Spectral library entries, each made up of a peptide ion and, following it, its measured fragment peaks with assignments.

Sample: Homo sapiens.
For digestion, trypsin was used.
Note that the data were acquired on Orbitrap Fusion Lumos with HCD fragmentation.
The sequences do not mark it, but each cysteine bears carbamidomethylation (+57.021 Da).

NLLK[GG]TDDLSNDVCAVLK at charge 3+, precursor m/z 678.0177
159.090 9
178.218 100
182.865 8
183.112 19
185.165 14
200.139 69 a2
213.159 19
228.134 26 b2
260.197 12 y2
271.139 10
284.197 22 int AVL
303.962 10
341.218 12 b3
352.216 11
496.169 12
590.333 15 y5
648.416 19
659.373 15
689.402 18 y6
777.367 14
800.421 15
804.433 20 y7
846.417 12 y14++
858.432 12
859.427 29
902.959 21 y15++
916.519 16
918.478 28 y8
919.469 19
958.488 23
959.513 16 y16++
1005.506 34 y9
1059.536 25
1107.621 11
1129.646 13
1142.625 20
1143.608 24
1449.680 24 y13
1540.372 11
1869.278 14
Estimated confidence: 99%

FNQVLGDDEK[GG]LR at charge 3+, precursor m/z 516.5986
136.075 11
143.236 7
173.091 11
173.777 9
175.118 21 y1
178.209 100
178.228 56
200.139 12
217.096 14
240.915 10
243.108 16
288.203 25 y2
373.152 9 b3-NH3
390.178 15 b3
427.203 11
445.219 11 y6++
488.259 19
528.310 19
530.262 18
530.346 21 y3
612.721 11
619.295 15
634.834 13 y10-H2O++
659.379 14 y4
751.383 12
774.413 24 y5
785.425 12
816.416 13
889.432 13 y6
946.457 48 y7
1059.545 25 y8
1060.527 16
1144.039 11
Estimated confidence: 99%

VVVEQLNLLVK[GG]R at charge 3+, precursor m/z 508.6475
171.149 96 a2
175.119 20 y1
178.215 24
199.144 44 b2
201.123 14 int VE-CO
228.134 12 int LN
229.118 16 int VE
240.098 9 int EQ-H2O
258.108 9 int EQ
298.214 6 b3
315.210 5 y4++
339.167 6 int VEQ-H2O
341.220 5 int LNL
357.177 30 int VEQ
400.232 6 y2-NH3
417.257 35 y2
456.244 6 int VVEQ
470.261 5 int VEQL
516.325 100 y3
540.337 11
555.314 12 b5
580.309 7
584.302 5
629.408 93 y4
663.404 5 y10++
668.397 9 b6
669.390 5
674.865 10
697.388 9
742.491 40 y5
782.441 11 b7
810.468 5
839.499 8
856.531 66 y6
895.518 8 b8
952.587 5 y7-NH3
969.613 33 y7
1080.643 8 y8-NH3
1097.672 18 y8
1226.714 5 y9
Estimated confidence: 99%